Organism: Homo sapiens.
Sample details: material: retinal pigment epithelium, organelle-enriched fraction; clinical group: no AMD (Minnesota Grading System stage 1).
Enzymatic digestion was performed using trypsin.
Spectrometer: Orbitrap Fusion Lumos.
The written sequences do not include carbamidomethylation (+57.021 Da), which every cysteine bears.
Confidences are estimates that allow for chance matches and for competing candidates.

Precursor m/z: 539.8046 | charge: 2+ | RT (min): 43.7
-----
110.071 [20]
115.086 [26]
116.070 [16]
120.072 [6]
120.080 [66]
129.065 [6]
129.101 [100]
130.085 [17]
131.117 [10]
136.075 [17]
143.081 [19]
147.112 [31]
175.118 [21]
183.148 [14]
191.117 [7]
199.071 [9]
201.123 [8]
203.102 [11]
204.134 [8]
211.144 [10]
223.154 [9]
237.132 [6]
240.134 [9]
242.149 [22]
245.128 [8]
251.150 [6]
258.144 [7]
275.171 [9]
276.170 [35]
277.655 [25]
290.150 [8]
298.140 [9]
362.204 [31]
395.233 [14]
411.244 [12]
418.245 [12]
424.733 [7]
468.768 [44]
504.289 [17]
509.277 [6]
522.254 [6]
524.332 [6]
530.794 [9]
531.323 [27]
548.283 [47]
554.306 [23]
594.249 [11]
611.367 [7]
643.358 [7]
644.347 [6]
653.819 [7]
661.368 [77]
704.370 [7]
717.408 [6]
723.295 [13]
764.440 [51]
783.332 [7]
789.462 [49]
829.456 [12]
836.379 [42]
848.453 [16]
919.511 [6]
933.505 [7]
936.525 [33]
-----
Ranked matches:
1. AAFKIWSQK, probability 0.99
Cleavages seen: 8 of 8; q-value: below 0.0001; Species: Homo sapiens; Measured neutral mass: 1077.595 Da
Marked peaks:
147.11 → y(1)
275.17 → y(2)
362.20 → y(3)
548.28 → y(4)
661.37 → y(5)
789.46 → y(6)
395.23 → y(6)++
936.53 → y(7)
468.77 → y(7)++
504.29 → y(8)++
143.08 → b(2)
290.15 → b(3)
418.25 → b(4)
531.32 → b(5)
717.41 → b(6)
129.10 → y(1)-H2O
130.09 → y(1)-NH3
258.14 → y(2)-NH3
643.36 → y(5)-H2O
644.35 → y(5)-NH3
919.51 → y(7)-NH3
115.09 → a(2)
530.79 → precursor-H2O++
276.17 → internal FK
120.08 → immonium F